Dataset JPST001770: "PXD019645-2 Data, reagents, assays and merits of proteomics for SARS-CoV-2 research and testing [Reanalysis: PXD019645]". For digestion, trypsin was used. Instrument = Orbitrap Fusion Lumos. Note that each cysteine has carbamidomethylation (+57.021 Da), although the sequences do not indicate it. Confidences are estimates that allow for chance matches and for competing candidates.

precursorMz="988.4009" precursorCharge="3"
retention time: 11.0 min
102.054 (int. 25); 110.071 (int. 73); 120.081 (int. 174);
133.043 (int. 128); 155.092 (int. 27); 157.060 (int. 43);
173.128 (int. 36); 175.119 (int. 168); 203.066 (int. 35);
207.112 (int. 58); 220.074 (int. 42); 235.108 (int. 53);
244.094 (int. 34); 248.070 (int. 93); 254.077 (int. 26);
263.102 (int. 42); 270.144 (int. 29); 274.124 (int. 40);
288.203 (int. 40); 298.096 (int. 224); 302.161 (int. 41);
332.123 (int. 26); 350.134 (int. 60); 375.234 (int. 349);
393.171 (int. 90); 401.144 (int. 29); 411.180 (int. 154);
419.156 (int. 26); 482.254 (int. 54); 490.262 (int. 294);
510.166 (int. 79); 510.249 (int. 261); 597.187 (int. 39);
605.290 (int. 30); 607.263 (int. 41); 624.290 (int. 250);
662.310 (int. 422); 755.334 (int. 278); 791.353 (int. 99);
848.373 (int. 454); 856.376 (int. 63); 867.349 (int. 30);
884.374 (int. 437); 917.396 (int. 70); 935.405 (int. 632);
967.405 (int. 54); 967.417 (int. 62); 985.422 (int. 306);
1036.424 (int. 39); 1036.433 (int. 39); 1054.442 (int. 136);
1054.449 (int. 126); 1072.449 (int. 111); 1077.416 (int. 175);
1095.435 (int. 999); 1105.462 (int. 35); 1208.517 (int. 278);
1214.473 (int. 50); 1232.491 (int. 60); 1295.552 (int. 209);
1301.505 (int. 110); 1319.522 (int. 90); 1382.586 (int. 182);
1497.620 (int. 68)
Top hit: HCLVNMETSCSFDSSICSGEGDDSLR
ID confidence: 99%
Explained intensity: 93% | Bond coverage: 24 of 25 | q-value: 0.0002 | Neutral mass: 2962.181 Da | Order not shown by the fragments: H1-C2
Explained peaks: 175.12 y(1) +R | 288.20 y(2) +L | 375.23 y(3) +S | 490.26 y(4) +D | 605.29 y(5) +D | 662.31 y(6) +G | 791.35 y(7) +E | 848.37 y(8) +G | 935.41 y(9) +S | 1095.44 y(10) +C | 1208.52 y(11) +I | 1295.55 y(12) +S | 1382.59 y(13) +S | 1497.62 y(14) +D | 298.10 b(2) +HC | 411.18 b(3) +L | 510.25 b(4) +V | 624.29 b(5) +N | 755.33 b(6) +M | 884.37 b(7) +E | 985.42 b(8) +T | 1072.45 b(9) +S | 1232.49 b(10) +C | 1319.52 b(11) +S | 917.40 y(9)-H2O | 1077.42 y(10)-H2O | 393.17 b(3)-H2O | 607.26 b(5)-NH3 | 867.35 b(7)-NH3 | 967.42 b(8)-H2O | 1054.44 b(9)-H2O | 1214.47 b(10)-H2O | 1301.51 b(11)-H2O | 482.25 a(4) | 856.38 a(7) | 203.07 int. DS | 207.11 int. SF-CO | 220.07 int. SC-CO | 235.11 int. SF | 244.09 int. GEG | 248.07 int. SC | 263.10 int. FD | 274.12 int. CL | 332.12 int. SFD-H2O | 350.13 int. SFD | 510.17 int. CSFD | 102.05 immonium E | 110.07 immonium H | 120.08 immonium F | 133.04 immonium C(cam)